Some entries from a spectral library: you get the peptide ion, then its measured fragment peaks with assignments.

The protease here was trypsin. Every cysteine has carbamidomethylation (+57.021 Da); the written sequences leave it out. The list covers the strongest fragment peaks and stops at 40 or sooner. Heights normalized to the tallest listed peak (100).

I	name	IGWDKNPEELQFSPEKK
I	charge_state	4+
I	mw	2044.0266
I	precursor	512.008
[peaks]
501.297  100 = y4+
735.399  78 = y6+
1931.951  75 = y16+
588.328  53 = y5+
601.266  43
583.262  40
1069.490  37 = b9+
1690.863  30
863.455  30 = y7+
1331.678  28 = y11+
1856.896  27 = y15-H2O+
714.350  21 = b6+
827.363  19
355.193  19 = internal PEK
423.721  18 = y7-NH3++
625.642  17 = y15+++
486.242  17
956.403  17
1053.430  16
976.552  15 = y8+
555.267  15
696.338  12 = b6-H2O+
639.975  12
469.222  12 = internal PEEL
638.967  12
937.407  12
956.411  12
845.445  11 = y7-H2O+
561.254  11
388.285  9
439.221  9
845.422  9
1296.664  9
570.326  9 = y5-H2O+
737.403  9
521.752  9
367.176  9
515.242  8
553.252  8
337.184  8 = internal PEK-H2O
Est. probability: 0.99

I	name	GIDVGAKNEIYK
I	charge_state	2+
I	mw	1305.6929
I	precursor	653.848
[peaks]
1306.693  100 = prec+
1136.584  16 = y10+
794.435  11 = y6+
922.492  9 = y8+
969.525  6 = a10+
286.140  6 = b3+
511.784  6
997.528  6 = b10+
286.132  4
310.169  4 = y2+
511.280  4 = y9++
645.342  3 = prec-NH3++
357.210  3 = a4+
776.374  3
589.323  3
462.257  3
513.262  3 = b6+
1021.558  3 = y9+
502.288  2
292.163  2 = y2-H2O+
414.230  2
207.183  2
636.329  2
884.440  2 = b9+
661.378  2
595.315  2
563.282  2
396.177  2
548.779  2
824.397  2
572.328  2
1004.567  2
375.163  1
385.202  1 = b4+
442.722  1 = b9++
469.247  1
551.832  1
610.803  1
374.270  1
535.122  1
Est. probability: 0.99

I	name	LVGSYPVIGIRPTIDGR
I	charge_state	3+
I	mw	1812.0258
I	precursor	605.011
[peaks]
1600.872  100 = y15+
1293.753  39 = y12+
1699.941  17 = y16+
1456.820  13 = y13+
1543.856  9 = y14+
772.932  5
1709.922  4
1582.856  4 = y15-H2O+
983.545  4
1196.702  3 = y11+
492.275  3
1097.633  2 = y10+
232.134  2
357.212  2 = b4+
1275.729  1 = y12-H2O+
474.263  1
1681.929  1 = y16-H2O+
658.346  1 = y6+
Est. probability: 0.99